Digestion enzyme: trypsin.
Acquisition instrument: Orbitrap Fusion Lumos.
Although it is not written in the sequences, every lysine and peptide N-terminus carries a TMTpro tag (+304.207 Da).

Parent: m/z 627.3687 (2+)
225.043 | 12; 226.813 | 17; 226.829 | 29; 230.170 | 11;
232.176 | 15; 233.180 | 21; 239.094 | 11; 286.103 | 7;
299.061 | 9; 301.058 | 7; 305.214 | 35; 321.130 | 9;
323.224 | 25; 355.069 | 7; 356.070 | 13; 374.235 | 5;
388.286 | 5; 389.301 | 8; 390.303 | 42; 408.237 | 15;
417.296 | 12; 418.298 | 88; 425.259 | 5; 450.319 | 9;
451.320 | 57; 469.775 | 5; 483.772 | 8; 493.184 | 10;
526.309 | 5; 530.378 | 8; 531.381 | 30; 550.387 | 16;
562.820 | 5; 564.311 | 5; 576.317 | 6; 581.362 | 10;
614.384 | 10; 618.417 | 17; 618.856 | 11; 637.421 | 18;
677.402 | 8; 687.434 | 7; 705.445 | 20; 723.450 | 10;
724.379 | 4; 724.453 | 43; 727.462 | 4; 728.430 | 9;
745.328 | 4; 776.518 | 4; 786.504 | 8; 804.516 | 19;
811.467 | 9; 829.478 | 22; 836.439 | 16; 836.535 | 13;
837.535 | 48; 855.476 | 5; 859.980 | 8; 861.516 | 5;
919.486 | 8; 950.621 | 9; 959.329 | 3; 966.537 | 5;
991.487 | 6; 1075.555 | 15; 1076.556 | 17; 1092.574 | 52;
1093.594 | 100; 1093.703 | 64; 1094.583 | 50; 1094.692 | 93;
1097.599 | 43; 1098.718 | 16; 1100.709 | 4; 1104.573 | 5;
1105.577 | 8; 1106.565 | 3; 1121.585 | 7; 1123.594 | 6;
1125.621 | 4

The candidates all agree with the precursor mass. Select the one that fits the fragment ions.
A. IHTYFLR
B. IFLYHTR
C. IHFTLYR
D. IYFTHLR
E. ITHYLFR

Answer: D

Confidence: 0.90
Ions assigned: y3 = 425.26 | y4 = 526.31 | y6 = 836.44 | b1 = 418.30 | b2 = 581.36 | b3 = 728.43 | b4 = 829.48 | b5 = 966.54 | b5++ = 483.77 | y3-NH3 = 408.24 | b4-H2O = 811.47 | a1 = 390.30 | parent-NH3++ = 618.86 | tag ion = 305.21